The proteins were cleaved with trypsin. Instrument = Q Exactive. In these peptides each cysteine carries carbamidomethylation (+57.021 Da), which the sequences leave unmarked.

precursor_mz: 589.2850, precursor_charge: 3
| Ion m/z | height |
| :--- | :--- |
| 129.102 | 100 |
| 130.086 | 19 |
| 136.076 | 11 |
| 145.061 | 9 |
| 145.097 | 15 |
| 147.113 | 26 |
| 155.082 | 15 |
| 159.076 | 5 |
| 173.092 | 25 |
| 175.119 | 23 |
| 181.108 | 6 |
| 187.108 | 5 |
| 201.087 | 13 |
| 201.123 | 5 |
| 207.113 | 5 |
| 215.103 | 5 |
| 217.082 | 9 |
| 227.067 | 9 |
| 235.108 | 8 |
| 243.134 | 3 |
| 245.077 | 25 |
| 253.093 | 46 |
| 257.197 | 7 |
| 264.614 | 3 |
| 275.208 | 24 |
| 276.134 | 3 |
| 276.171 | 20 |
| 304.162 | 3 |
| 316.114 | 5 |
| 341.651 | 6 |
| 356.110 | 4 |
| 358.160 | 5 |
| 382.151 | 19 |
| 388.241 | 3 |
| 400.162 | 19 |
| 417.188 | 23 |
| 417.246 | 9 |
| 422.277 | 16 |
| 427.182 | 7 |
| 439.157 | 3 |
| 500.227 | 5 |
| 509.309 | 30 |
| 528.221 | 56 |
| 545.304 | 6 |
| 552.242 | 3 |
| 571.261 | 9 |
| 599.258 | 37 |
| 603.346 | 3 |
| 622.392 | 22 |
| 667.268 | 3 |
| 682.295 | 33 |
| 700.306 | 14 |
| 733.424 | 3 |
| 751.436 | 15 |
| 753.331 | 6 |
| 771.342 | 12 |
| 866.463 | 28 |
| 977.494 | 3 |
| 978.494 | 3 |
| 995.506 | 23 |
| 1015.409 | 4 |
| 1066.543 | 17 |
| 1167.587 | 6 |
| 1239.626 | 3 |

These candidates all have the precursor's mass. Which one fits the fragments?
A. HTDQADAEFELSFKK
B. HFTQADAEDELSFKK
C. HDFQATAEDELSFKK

HDFQATAEDELSFKK (C).

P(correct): 0.99
Matched peaks: y_1-H2O 129.102, y_1-NH3 130.086, internal AT-CO 145.097, y_1 147.113, internal AT-H2O 155.082, internal AT 173.092, internal AE 201.087, internal LS 201.123, internal SF-CO 207.113, internal ED-CO 217.082, internal ED-H2O 227.067, internal SF 235.108, internal EL 243.134, internal ED 245.077, b_2 253.093, y_2-H2O 257.197, b_4++ 264.614, y_2 275.208, internal FQ 276.134, internal FK 276.171, internal AED 316.114, b_6-H2O++ 341.651, internal DEL 358.160, b_3-H2O 382.151, b_3 400.162, y_3 422.277, a_4 500.227, y_4 509.309, b_4 528.221, a_5 571.261, b_5 599.258, y_5 622.392, b_6-H2O 682.295, b_6 700.306, y_6-H2O 733.424, y_6 751.436, b_7-H2O 753.331, b_7 771.342, y_7 866.463, y_8-H2O 977.494, y_8-H2O isotope 978.494, y_8 995.506, b_9 1015.409, y_9 1066.543, y_10 1167.587